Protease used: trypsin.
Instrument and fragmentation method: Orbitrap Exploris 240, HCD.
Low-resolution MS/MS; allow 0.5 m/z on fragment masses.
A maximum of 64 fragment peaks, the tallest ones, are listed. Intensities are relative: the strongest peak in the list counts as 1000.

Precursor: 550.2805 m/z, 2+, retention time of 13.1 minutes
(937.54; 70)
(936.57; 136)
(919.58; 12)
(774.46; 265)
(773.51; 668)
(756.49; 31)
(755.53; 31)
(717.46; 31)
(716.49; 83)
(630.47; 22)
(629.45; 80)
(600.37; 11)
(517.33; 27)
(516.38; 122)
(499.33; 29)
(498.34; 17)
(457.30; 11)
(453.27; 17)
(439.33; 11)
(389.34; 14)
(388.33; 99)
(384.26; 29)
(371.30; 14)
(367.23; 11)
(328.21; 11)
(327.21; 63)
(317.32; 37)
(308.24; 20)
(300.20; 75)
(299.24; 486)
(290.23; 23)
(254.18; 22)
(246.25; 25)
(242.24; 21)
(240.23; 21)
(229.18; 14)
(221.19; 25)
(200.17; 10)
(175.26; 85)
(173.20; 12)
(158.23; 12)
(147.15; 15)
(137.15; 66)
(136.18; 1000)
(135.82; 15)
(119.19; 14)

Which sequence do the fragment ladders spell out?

Given a precursor m/z of 550.2805 and a charge of 2+, the neutral mass equals 1098.546 Da.

y series (read from the C-terminus; start 19.018, water plus a proton):
y1 175.26: +156.24 = R
y2 246.25: +70.99 = A
y3 317.32: +71.07 = A
y4 388.33: +71.01 = A
y5 516.38: +128.05 = K/Q
y6 629.45: +113.07 = L/I
y7 716.49: +87.04 = S
y8 773.51: +57.02 = G
y9 936.57: +163.06 = Y
Whole peptide (MH+) minus the last y ion: 162.98 = Y

b fragments, read from the N-terminus, starting with one proton (1.007):
b2 327.21: +326.20 = a mass that would fit Y + Y
b3 384.26: +57.05 = G

For the matched peptide, YYGSLQAAAR, the calculated mass is 1098.546 Da. The ladders do not distinguish L from I or K from Q.

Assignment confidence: 99%
Fragment assignments:
- 175.26: y1
- 246.25: y2
- 299.24: a2
- 317.32: y3
- 327.21: b2
- 384.26: b3
- 388.33: y4
- 389.34: y4 isotope
- 453.27: b4-H2O
- 499.33: y5-NH3
- 516.38: y5
- 517.33: y5 isotope
- 629.45: y6
- 630.47: y6 isotope
- 716.49: y7
- 717.46: y7 isotope
- 773.51: y8
- 774.46: y8 isotope
- 936.57: y9
- 937.54: y9 isotope